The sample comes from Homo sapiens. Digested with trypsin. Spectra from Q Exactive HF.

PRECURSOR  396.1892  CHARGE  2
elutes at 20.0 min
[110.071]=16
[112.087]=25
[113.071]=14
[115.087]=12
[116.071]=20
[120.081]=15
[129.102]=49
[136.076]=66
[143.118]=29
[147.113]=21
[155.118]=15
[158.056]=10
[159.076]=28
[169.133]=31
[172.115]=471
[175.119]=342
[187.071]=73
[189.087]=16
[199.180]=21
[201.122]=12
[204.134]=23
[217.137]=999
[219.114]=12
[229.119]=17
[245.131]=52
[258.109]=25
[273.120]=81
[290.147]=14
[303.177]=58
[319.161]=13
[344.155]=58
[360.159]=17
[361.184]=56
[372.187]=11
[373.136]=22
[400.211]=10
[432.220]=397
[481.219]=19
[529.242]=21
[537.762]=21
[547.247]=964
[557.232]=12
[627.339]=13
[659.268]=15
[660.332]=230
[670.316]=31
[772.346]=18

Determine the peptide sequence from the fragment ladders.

The precursor sits at m/z 396.1892 with charge 2+, so the neutral mass is 790.364 Da.

The y ions, taken from the C-terminus, build up from water plus a proton (19.018):
y1 175.119: +156.101 = R
y2 290.147: +115.028 = D
y3 361.184: +71.037 = A
y4 432.220: +71.036 = A
y5 547.247: +115.027 = D
y6 660.332: +113.085 = L/I
Mass difference, last y ion to MH+: 131.04 = M

Reading the b ions from the N-terminus, with a proton (1.007) as the start:
b2 245.131: +244.124 = perhaps F + P, or L/I + M (order unknown)
b3 360.159: +115.028 = D

Peptide: MIDAADR | calculated mass: 790.364 Da. Telling L from I takes more than these masses.

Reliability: confident
Peaks accounted for:
y1+ 175.119
y2+ 290.147
y3+ 361.184
y4+ 432.220
y5+ 547.247
y6+ 660.332
b2+ 245.131
b3+ 360.159
y2-NH3+ 273.120
y3-NH3+ 344.155
y5-H2O+ 529.242
a2+ 217.137
internal-DA-CO 159.076
internal-DA 187.071
internal-ID-CO 201.122
internal-ID 229.119
internal-DAA 258.109
internal-DAAD 373.136
imm(R-NH3) 112.087